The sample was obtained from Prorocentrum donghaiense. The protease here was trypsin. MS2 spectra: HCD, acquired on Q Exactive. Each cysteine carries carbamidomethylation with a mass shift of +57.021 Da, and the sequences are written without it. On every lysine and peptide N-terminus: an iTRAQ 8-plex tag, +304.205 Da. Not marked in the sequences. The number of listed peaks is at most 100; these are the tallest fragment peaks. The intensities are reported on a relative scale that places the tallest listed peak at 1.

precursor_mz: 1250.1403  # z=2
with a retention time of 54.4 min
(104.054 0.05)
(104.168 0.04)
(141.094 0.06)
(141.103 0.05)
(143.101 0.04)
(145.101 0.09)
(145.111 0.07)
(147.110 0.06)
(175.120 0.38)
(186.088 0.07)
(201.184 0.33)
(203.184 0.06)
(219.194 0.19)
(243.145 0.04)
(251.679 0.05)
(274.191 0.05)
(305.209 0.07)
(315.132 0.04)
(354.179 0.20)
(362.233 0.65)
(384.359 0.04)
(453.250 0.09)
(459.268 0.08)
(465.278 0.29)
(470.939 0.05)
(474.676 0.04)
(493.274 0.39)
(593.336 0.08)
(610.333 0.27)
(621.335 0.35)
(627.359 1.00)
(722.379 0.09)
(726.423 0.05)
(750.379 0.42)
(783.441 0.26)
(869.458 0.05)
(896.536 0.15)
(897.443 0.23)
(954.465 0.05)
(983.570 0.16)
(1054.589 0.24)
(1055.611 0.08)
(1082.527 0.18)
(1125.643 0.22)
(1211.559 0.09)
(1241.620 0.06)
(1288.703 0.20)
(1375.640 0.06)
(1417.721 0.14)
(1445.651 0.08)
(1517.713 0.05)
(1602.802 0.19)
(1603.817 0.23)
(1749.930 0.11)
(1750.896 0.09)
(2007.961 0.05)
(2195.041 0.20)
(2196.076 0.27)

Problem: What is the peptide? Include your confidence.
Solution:
#1 GMQEFGQEYAASLGVPAGQVR, probability 0.90

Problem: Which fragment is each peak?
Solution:
mz,ion
175.120,y1 +R
274.191,y2 +V
459.268,y4 +GQ
627.359,y6 +PA
726.423,y7 +V
783.441,y8 +G
896.536,y9 +L
983.570,y10 +S
1054.589,y11 +A
1125.643,y12 +A
1288.703,y13 +Y
1417.721,y14 +E
1602.802,y16 +GQ
362.233,b1 +G
493.274,b2 +M
621.335,b3 +Q
750.379,b4 +E
897.443,b5 +F
954.465,b6 +G
1082.527,b7 +Q
1211.559,b8 +E
1445.651,b10 +YA
610.333,y6-17
465.278,a2
593.336,a3
722.379,a4
1241.620,parent-17^2
186.088,int(GQ)
315.132,int(GQE)
354.179,int(PAGQ)
104.054,M immonium
1603.817,y16 iso1

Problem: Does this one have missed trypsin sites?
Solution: The peptide contains none.

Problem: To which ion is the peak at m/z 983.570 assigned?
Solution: Peak at m/z 983.570, assigned y10: the last 10 residues (SLGVPAGQVR), charge 1+.

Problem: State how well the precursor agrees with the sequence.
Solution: Theory gives m/z 1250.1338; the error is then +5.2 ppm.